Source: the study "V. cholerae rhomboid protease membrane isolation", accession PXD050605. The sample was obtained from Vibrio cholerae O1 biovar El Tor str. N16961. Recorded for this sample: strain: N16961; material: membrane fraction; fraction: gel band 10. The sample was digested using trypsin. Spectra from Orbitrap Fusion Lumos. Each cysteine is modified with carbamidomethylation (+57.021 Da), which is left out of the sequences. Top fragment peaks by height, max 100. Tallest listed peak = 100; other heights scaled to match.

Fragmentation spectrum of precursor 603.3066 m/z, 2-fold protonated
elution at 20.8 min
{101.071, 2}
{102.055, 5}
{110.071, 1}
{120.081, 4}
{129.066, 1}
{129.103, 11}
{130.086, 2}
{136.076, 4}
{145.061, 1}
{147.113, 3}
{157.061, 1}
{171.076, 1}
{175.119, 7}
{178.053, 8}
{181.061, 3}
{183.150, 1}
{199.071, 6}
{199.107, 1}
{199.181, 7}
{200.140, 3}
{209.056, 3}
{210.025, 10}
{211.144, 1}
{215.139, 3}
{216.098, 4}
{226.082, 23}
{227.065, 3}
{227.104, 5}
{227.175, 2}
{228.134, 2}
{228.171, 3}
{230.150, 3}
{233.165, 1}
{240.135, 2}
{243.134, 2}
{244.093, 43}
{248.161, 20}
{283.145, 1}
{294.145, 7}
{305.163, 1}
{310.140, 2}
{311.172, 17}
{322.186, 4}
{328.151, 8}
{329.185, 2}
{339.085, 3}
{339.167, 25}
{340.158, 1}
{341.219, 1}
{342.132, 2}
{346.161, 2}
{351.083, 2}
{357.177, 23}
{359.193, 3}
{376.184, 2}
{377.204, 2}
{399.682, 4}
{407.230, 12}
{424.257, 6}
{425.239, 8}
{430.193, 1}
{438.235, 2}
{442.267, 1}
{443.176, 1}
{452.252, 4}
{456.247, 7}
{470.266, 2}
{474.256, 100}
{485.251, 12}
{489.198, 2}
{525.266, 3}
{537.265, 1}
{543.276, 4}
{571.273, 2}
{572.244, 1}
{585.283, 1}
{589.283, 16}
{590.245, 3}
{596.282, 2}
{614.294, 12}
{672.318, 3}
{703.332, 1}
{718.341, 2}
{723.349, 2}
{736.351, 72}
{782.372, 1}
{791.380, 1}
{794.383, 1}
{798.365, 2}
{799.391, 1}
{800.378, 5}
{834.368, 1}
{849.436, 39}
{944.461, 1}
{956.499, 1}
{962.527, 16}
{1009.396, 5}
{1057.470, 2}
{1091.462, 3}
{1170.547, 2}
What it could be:
#1 ENLIFDPETK (0.99)
Calculated mass: 1204.5976 Da
Intensity explained: 70%
Order taken from the database: E1-N2
Explained peaks:
- a1+, 102.055
- Imm-F, 120.081
- y1-H2O+, 129.103
- y1-NH3+, 130.086
- y1+, 147.113
- internal PE-CO, 199.107
- internal LI-CO, 199.181
- internal NL-CO, 200.140
- a2+, 216.098
- b2-H2O+, 226.082
- b2-NH3+, 227.065
- internal PE, 227.104
- internal LI, 227.175
- internal NL, 228.134
- y2-H2O+, 230.150
- b2+, 244.093
- y2+, 248.161
- internal PET-H2O, 310.140
- internal PET, 328.151
- a3+, 329.185
- b3-H2O+, 339.167
- internal NLI, 341.219
- internal DPE, 342.132
- b3+, 357.177
- y3-H2O+, 359.193
- internal IFD, 376.184
- y3+, 377.204
- a4+, 442.267
- internal DPET, 443.176
- b4-H2O+, 452.252
- y4-H2O+, 456.247
- b4+, 470.266
- y4+, 474.256
- internal FDPE, 489.198
- y5-H2O+, 571.273
- y5+, 589.283
- y6-H2O+, 718.341
- y6+, 736.351
- y7+, 849.436
- y8+, 962.527